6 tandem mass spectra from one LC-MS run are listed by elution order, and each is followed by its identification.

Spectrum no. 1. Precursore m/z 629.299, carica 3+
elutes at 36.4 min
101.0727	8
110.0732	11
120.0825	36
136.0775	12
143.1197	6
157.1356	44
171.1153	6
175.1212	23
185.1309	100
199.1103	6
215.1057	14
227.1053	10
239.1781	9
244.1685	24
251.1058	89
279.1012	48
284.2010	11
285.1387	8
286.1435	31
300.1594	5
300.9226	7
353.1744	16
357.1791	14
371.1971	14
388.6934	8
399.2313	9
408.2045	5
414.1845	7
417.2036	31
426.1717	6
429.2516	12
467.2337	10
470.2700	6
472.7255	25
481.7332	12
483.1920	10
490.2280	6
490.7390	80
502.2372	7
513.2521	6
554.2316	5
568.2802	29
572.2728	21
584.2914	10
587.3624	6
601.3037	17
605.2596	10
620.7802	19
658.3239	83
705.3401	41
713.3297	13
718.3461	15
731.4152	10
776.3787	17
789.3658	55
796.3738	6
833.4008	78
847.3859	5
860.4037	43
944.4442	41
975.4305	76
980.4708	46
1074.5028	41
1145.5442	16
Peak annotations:
* 944.4442 = y8
* 120.0825 = immonium F
* 472.7255 = y8++
* 175.1212 = y1
* 718.3461 = y6
* 713.3297 = b6
* 110.0732 = immonium H
* 584.2914 = b5
* 605.2596 = y5
* 101.0727 = immonium Q
* 285.1387 = b2
* 414.1845 = b3
* 513.2521 = b4
* 490.2280 = y4
* 796.3738 = b7-H2O
* 847.3859 = y7
Peptide call: FHEVAETQPELDDEAR (fairly confident, 90%)
Apparently also in the isolation window: IAVDAMGGDNAPK [z=2] - b2 185.1309, y2 244.1685, b3 284.2010, b4 399.2313, y4 429.2516, b5 470.2700, y6 601.3037, y7 658.3239, y8 789.3658, y9 860.4037, y10 975.4305, y11 1074.5028, y12 1145.5442

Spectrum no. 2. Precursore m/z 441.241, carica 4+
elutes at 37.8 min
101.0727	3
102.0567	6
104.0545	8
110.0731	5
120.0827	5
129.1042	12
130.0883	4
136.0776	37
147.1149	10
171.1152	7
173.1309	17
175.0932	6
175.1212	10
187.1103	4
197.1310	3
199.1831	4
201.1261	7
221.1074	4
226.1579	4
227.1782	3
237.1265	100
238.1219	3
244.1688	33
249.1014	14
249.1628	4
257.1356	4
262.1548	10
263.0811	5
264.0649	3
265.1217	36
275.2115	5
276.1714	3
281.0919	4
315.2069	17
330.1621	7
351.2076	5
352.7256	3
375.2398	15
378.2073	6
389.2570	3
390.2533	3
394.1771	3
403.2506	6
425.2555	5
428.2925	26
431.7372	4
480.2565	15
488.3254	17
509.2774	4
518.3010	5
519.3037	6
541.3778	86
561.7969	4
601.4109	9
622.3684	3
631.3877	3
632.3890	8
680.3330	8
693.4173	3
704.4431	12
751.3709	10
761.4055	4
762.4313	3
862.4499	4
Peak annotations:
* 136.0776 = immonium Y
* 244.1688 = a3
* 480.2565 = y8++
* 129.1042 = y1-H2O
* 147.1149 = y1
* 171.1152 = b2
* 378.2073 = internal TLY
* 351.2076 = b4-H2O
* 110.0731 = immonium H
* 275.2115 = y2
* 120.0827 = immonium F
* 862.4499 = y7
* 130.0883 = y1-NH3
* 509.2774 = b6-H2O
* 187.1103 = y3-NH3++
* 761.4055 = y6
* 622.3684 = b7-H2O
Peptide call: VATPGTLYPTSFHDKK (fairly confident, 90%)

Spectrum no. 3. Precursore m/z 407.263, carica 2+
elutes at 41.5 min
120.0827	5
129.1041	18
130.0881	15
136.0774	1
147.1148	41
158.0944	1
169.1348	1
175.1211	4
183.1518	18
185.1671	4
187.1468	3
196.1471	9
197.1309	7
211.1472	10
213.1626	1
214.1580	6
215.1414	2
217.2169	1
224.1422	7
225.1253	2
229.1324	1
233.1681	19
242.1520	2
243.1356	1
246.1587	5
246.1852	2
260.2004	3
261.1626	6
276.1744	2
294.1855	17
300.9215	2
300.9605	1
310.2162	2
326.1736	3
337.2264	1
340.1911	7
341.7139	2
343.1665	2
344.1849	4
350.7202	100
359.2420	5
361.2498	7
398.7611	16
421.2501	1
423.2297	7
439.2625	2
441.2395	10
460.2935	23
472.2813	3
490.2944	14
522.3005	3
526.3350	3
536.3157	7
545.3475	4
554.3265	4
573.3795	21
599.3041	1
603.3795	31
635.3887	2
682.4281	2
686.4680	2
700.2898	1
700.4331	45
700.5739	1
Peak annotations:
* 350.7202 = y6++
* 700.4331 = y6
* 147.1148 = y1
* 603.3795 = y5
* 183.1518 = a2
* 129.1041 = y1-H2O
* 130.0881 = y1-NH3
* 490.2944 = y4
* 211.1472 = b2
* 441.2395 = internal PLET
* 361.2498 = y3
* 197.1309 = internal TI-H2O
* 340.1911 = internal PLE
* 536.3157 = b5-H2O
* 344.1849 = internal LET
* 554.3265 = b5
* 260.2004 = y2
* 472.2813 = y4-H2O
* 326.1736 = internal LET-H2O
* 187.1468 = internal TI-CO
* 215.1414 = internal TI
* 225.1253 = internal LE-H2O
* 341.7139 = y6-H2O++
* 682.4281 = y6-H2O
* 243.1356 = internal LE
Peptide call: LPLETIK (confident, 99%)

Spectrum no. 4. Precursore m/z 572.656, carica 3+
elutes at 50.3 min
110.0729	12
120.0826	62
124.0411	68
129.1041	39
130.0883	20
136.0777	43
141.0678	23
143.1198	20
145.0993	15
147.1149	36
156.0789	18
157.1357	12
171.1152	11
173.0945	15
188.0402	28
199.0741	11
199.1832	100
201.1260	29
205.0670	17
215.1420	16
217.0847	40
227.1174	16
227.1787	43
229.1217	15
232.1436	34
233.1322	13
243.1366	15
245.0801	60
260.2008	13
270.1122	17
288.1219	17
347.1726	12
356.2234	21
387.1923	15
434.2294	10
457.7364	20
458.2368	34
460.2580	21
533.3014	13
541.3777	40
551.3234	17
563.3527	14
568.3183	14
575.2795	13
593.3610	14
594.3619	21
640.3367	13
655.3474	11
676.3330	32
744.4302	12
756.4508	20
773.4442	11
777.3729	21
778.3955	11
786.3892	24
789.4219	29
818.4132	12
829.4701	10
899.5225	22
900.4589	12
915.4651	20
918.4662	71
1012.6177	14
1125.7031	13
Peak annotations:
* 541.3777 = y5
* 129.1041 = y1-H2O
* 147.1149 = y1
* 141.0678 = b2-CH4SO
* 756.4508 = y14++
* 130.0883 = y1-NH3
* 551.3234 = precursor-CH4SO+++
* 205.0670 = b2
* 563.3527 = y10++
* 1012.6177 = y9
* 640.3367 = b7-CH4SO
* 260.2008 = y2
* 1125.7031 = y10
Peptide call: GM[Oxidation]DTAVLIDKDPLALK (fairly confident, 90%)

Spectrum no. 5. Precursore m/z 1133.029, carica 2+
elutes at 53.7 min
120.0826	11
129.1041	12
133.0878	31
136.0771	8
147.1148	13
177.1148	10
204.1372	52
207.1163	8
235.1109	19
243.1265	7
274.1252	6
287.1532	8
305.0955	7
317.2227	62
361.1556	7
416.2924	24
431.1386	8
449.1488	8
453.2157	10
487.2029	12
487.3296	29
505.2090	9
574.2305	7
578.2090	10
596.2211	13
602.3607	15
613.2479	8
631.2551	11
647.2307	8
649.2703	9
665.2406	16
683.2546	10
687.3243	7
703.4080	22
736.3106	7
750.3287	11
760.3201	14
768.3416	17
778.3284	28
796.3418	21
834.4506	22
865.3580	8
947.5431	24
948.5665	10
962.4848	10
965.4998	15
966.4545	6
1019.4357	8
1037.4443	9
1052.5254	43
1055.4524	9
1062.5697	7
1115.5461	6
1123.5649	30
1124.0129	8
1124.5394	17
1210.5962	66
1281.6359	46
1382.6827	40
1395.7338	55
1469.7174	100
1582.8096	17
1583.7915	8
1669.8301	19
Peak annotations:
* 1469.7174 = y15
* 1210.5962 = y12
* 317.2227 = y3
* 204.1372 = y2
* 1281.6359 = y13
* 1052.5254 = y10
* 1382.6827 = y14
* 1123.5649 = y11
* 487.3296 = y5
* 778.3284 = b8-H2O
* 416.2924 = y4
* 834.4506 = y8
* 703.4080 = y7
* 796.3418 = b8
* 1669.8301 = y17
* 235.1109 = b2
* 1582.8096 = y16
* 768.3416 = a8
* 665.2406 = b7-H2O
* 965.4998 = y9
* 602.3607 = y6
* 596.2211 = b6
* 147.1148 = y1
* 129.1041 = y1-H2O
* 120.0826 = immonium F
* 683.2546 = b7
* 578.2090 = b6-H2O
* 1055.4524 = b11
* 1037.4443 = b11-H2O
* 865.3580 = b9-H2O
* 207.1163 = a2
* 1124.0129 = precursor-H2O++
* 361.1556 = b4-H2O
* 305.0955 = internal SGC[Carbamidomethyl]
* 274.1252 = b3-H2O
Peptide call: FSGSGC[Carbamidomethyl]SISTASASMMTDAVIGK (confident, 99%)

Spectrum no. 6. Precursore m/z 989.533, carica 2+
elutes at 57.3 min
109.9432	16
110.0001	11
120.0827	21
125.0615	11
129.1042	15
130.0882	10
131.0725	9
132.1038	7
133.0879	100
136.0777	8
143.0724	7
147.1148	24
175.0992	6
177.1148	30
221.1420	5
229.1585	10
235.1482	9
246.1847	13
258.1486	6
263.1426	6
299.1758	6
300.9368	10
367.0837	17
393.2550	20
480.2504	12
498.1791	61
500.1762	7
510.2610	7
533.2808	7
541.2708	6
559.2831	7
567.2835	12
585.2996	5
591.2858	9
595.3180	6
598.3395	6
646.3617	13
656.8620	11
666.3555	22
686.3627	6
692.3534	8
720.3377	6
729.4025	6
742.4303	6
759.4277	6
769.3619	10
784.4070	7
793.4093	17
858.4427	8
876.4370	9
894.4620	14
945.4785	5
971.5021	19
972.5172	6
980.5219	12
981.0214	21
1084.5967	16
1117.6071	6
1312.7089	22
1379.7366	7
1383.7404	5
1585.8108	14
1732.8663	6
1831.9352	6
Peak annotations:
* 147.1148 = y1
* 666.3555 = y6
* 1312.7089 = b11
* 120.0827 = immonium F
* 981.0214 = precursor-NH3++
* 393.2550 = y3
* 793.4093 = b14++
* 1084.5967 = b9
* 129.1042 = y1-H2O
* 1585.8108 = b14
* 894.4620 = y8
* 246.1847 = y2
* 980.5219 = precursor-H2O++
* 656.8620 = b11++
* 229.1585 = y2-NH3
* 130.0882 = y1-NH3
* 858.4427 = b15-NH3++
* 784.4070 = b14-H2O++
* 742.4303 = b6
* 595.3180 = y5
* 1732.8663 = b15
* 1831.9352 = b16
* 1383.7404 = b12
Peptide call: FPIRVELNDLDASDFVK (fairly confident, 90%)

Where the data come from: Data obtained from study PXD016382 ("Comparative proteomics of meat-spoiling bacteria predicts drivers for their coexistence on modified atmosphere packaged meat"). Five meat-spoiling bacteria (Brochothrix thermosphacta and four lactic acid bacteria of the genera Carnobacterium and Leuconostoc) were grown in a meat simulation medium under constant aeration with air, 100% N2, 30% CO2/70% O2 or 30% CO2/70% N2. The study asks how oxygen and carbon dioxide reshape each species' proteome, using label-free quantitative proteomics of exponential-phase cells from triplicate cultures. Experimental condition: material: bacterial cells; medium: meat simulation medium; time: exponential growth phase. Protein digestion was performed with trypsin. Instrument and fragmentation method: Q Exactive HF-X, HCD.